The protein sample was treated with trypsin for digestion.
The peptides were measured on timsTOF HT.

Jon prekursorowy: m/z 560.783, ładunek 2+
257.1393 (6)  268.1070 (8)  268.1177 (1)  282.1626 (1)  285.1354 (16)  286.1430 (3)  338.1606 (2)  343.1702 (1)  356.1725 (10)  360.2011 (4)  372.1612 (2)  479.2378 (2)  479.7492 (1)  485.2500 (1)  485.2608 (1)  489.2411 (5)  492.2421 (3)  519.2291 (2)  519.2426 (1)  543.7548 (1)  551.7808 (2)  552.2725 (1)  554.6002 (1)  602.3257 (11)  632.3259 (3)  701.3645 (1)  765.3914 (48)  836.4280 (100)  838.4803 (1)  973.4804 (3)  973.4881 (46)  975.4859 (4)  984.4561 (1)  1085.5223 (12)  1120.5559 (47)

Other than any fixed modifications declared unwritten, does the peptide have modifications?
Negative.

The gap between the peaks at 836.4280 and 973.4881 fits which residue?
Observed difference: 137.0601. Matching residue: histidine (H). Residue mass: 137.0589.

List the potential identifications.
FHAYLENAR (0.99)

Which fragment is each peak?
a2: 257.1393
b2: 285.1354
b3-H2O: 338.1606
y3-NH3: 343.1702
b3: 356.1725
y3: 360.2011
int HAYL: 485.2500
y4: 489.2411
p-H2O++: 551.7808
p-NH3++: 552.2725
y5: 602.3257
b5: 632.3259
y6: 765.3914
y7: 836.4280
y8: 973.4881
p: 1120.5559

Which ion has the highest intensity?
The ion at m/z 836.4280 is y7, corresponding to the last 7 residues (AYLENAR), charge 1+.

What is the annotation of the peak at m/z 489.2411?
The signal at m/z 489.2411 is annotated y4: the last 4 residues (ENAR), charge 1+.

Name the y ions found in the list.
y3, y4, y5, y6, y7 and y8.